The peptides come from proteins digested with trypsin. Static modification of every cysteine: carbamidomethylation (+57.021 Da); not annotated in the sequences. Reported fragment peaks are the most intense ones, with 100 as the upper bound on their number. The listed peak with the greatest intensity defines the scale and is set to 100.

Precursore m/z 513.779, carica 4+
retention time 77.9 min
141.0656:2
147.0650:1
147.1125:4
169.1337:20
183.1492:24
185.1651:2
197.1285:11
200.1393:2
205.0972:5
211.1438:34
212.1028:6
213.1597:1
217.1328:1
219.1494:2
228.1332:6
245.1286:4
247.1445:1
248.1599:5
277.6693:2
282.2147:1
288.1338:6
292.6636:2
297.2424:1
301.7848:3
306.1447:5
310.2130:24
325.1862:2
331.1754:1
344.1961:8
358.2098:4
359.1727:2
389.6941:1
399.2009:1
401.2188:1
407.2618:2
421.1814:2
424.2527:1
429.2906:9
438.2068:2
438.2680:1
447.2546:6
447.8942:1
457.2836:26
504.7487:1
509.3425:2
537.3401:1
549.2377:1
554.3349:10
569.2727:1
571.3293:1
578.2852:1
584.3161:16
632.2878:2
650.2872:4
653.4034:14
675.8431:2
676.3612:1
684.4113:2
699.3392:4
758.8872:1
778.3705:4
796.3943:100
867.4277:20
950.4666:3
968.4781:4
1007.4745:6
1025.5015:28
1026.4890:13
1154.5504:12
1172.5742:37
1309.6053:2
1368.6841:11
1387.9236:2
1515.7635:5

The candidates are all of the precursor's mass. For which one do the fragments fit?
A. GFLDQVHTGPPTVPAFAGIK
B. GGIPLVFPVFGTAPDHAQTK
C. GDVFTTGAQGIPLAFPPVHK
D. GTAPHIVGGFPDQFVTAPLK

Option B: GGIPLVFPVFGTAPDHAQTK.

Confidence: 99%
Fragment matches:
ion	m/z
y1	147.1125
internal PV-CO	169.1337
internal IP-CO	183.1492
internal LV-CO	185.1651
internal PV	197.1285
a3	200.1393
internal FG	205.0972
internal IP	211.1438
internal LV	213.1597
internal FP-CO	217.1328
internal VF-CO	219.1494
b3	228.1332
internal FP	245.1286
internal VF	247.1445
y2	248.1599
internal FGT-H2O	288.1338
y5(2+)	292.6636
internal FGT	306.1447
internal PLV	310.2130
b4	325.1862
internal VFP	344.1961
y3-H2O	358.2098
y7-H2O(2+)	389.6941
internal PVFG	401.2188
internal APDH	421.1814
internal HAQT	438.2068
b5	438.2680
y4	447.2546
internal PLVF	457.2836
y10-NH3(2+)	504.7487
a6	509.3425
b6	537.3401
internal PDHAQ	549.2377
internal PLVFP	554.3349
y11-NH3(2+)	578.2852
y5	584.3161
internal PDHAQT	650.2872
internal PLVFPV	653.4034
y13-H2O(2+)	675.8431
b7	684.4113
y6	699.3392
y7-H2O	778.3705
y7	796.3943
y8	867.4277
y9-H2O	950.4666
y9	968.4781
y10-H2O	1007.4745
y10	1025.5015
y11-H2O	1154.5504
y11	1172.5742
y13	1368.6841
y14	1515.7635